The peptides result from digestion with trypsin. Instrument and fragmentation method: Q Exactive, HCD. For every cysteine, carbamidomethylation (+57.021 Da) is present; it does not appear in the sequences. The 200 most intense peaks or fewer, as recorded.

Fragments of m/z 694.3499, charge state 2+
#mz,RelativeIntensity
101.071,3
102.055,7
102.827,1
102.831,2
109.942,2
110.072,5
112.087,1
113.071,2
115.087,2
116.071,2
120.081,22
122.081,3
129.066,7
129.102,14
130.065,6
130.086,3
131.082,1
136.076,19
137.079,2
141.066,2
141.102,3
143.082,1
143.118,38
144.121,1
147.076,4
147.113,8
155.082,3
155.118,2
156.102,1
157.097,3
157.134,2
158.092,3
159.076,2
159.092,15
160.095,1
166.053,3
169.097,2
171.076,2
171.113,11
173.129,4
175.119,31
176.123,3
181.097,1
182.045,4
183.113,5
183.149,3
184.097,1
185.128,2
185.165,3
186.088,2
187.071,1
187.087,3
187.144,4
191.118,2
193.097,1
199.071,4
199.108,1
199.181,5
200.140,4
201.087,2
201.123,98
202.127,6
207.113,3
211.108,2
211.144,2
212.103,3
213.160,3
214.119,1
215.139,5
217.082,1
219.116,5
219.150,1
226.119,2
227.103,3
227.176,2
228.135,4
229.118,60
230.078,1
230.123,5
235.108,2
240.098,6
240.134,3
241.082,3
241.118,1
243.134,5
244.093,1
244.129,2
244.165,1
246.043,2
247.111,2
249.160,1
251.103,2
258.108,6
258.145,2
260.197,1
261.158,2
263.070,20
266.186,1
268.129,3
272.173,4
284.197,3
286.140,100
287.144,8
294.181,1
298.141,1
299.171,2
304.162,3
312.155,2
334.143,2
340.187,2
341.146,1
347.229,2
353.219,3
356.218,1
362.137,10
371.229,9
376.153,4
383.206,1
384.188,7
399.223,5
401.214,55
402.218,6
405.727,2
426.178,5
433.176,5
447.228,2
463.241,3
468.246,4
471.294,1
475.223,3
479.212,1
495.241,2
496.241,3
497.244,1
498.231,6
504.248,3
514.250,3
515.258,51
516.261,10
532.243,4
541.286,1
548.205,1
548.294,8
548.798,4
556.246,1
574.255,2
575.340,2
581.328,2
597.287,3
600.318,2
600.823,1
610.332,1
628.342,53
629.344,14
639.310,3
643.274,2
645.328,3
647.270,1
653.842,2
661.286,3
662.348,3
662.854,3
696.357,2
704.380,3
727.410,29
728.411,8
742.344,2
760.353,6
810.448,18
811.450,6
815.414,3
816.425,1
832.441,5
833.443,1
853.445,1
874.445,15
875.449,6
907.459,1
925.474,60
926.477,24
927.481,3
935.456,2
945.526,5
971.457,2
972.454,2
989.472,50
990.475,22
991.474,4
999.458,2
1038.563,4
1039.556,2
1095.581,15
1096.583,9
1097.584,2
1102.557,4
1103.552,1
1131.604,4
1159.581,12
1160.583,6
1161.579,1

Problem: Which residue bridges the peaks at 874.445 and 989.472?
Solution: Delta = 115.027; match: aspartate (D) (residue mass 115.027).

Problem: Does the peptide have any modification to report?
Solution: Yes. To report: oxidation on M6.

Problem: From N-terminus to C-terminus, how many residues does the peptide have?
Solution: 12 residues long.

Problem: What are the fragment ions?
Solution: 102.055 is imm(E); 112.087 is imm(R-NH3); 143.118 is LG-CO internal; 144.121 is LG-CO internal isotope; 158.092 is y1-NH3; 171.113 is LG internal; 175.119 is y1; 176.123 is y1 isotope; 185.165 is VI-CO internal; 199.108 is PE-CO internal; 200.140 is IN-CO internal; 201.123 is a2; 202.127 is a2 isotope; 211.108 is b2-H2O; 212.103 is NP internal; 213.160 is VI internal; 219.116 is M[+15.9949]V-CO internal; 227.103 is PE internal; 228.135 is IN internal; 229.118 is b2; 230.123 is b2 isotope; 247.111 is M[+15.9949]V internal; 258.145 is a3; 263.070 is DM[+15.9949] internal; 268.129 is b3-H2O; 284.197 is LGI internal; 286.140 is b3; 287.144 is b3 isotope; 304.162 is y2; 341.146 is NPE internal; 362.137 is DM[+15.9949]V internal; 371.229 is a4; 376.153 is IDM[+15.9949] internal; 383.206 is y3-H2O; 384.188 is y3-NH3; 399.223 is b4; 401.214 is y3; 402.218 is y3 isotope; 433.176 is GIDM[+15.9949] internal; 463.241 is y8-CH4SO^2+; 475.223 is IDM[+15.9949]V internal; 495.241 is y8^2+; 496.241 is b5-H2O; 497.244 is y4-H2O; 498.231 is y4-NH3; 514.250 is b5; 515.258 is y4; 516.261 is y4 isotope; 597.287 is b6-CH4SO; 610.332 is y5-H2O; 628.342 is y5; 629.344 is y5 isotope; 643.274 is b6-H2O; 661.286 is b6; 662.348 is precursor-CH4SO^2+; 662.854 is precursor-CH4SO^2+ isotope; 696.357 is b7-CH4SO; 727.410 is y6; 728.411 is y6 isotope; 742.344 is b7-H2O; 760.353 is b7; 810.448 is y7-CH4SO; 811.450 is y7-CH4SO isotope; 874.445 is y7; 875.449 is y7 isotope; 925.474 is y8-CH4SO; 926.477 is y8-CH4SO isotope; 927.481 is y8-CH4SO 2nd isotope; 971.457 is y8-H2O; 972.454 is y8-H2O isotope; 989.472 is y8; 990.475 is y8 isotope; 991.474 is y8 2nd isotope; 1038.563 is y9-CH4SO; 1095.581 is y10-CH4SO; 1096.583 is y10-CH4SO isotope; 1097.584 is y10-CH4SO 2nd isotope; 1102.557 is y9; 1103.552 is y9 isotope; 1159.581 is y10; 1160.583 is y10 isotope; 1161.579 is y10 2nd isotope

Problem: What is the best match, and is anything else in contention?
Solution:
#1 DLGIDM[+15.9949]VINPER (prob. 99%)